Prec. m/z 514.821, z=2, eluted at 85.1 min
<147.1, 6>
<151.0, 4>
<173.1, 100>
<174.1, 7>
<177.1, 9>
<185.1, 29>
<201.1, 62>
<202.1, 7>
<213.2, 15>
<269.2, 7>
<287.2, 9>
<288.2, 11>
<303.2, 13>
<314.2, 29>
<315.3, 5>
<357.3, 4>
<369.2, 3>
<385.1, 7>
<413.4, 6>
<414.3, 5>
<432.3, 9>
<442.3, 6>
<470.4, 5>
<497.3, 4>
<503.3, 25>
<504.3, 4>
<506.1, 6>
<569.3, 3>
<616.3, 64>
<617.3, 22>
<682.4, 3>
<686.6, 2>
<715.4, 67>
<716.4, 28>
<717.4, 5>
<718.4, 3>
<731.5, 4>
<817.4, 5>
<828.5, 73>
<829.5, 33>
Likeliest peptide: SLLVLAEGVK
Confidence in the match: 99%
Next best: none
PTMs: none
Elemental formula: C47H85N11O14
Bonds covered: 7 of 9
Assigned peaks:
147.1	y1
303.2	y3
432.3	y4
503.3	y5
616.3	y6
715.4	y7
828.5	y8
201.1	b2
314.2	b3
413.4	b4
173.1	a2
504.3	y5 13C
617.3	y6 13C
716.4	y7 13C
829.5	y8 13C

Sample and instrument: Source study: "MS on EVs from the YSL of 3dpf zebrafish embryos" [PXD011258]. Biological source: Danio rerio. Sample details: material: extracellular vesicles. Proteolysis was carried out with trypsin. Precursors were fragmented using HCD; instrument: LTQ Orbitrap. Fragments were measured at unit resolution, so match them within 0.5 m/z.